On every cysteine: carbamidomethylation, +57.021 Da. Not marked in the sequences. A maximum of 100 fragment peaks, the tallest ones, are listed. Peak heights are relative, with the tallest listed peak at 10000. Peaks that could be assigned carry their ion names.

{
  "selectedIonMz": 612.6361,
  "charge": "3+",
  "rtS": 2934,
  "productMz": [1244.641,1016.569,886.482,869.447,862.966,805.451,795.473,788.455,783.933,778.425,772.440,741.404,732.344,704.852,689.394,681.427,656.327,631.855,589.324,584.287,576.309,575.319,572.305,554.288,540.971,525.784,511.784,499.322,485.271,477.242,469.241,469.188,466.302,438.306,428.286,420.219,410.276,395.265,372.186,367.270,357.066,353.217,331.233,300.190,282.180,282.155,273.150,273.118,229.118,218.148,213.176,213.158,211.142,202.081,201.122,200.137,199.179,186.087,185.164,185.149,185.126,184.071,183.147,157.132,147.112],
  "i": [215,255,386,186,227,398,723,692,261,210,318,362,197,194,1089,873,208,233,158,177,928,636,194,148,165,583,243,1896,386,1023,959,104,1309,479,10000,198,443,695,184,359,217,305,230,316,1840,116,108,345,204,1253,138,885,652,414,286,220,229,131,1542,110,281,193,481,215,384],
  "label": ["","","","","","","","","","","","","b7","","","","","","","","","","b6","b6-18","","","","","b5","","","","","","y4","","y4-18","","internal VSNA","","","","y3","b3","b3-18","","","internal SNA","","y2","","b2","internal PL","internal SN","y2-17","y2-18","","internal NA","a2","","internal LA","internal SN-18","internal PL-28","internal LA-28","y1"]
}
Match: IVSNASCTTNCLSPLAK
Confidence: 99%
Modifications: only the fixed ones; Molecular formula: C75H130N22O27S2; Calculated mass: 1834.8917 Da; Precursor error: -2.9 ppm; Matched intensity: 54%; Bond coverage: 9 of 16; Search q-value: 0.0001; Protein's organism: Mus musculus; Neutral mass: 1834.886 Da; Residues the ladder does not order: I1-V2, N4-A5, T8-S13
Probably co-isolated: LDKSQIHDIVLVGGSTR (3+, m/z 613.34): b2 229.118, y4 420.219, y5 477.242, y6 576.309, y7 689.394, y8 788.455, y10 1016.569

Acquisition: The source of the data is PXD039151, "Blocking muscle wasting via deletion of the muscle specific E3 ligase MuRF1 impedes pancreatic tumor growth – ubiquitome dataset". The sample analysed here came from Mus musculus. Protease for the digest: trypsin. Note that the data were acquired on Orbitrap Fusion Lumos with HCD fragmentation.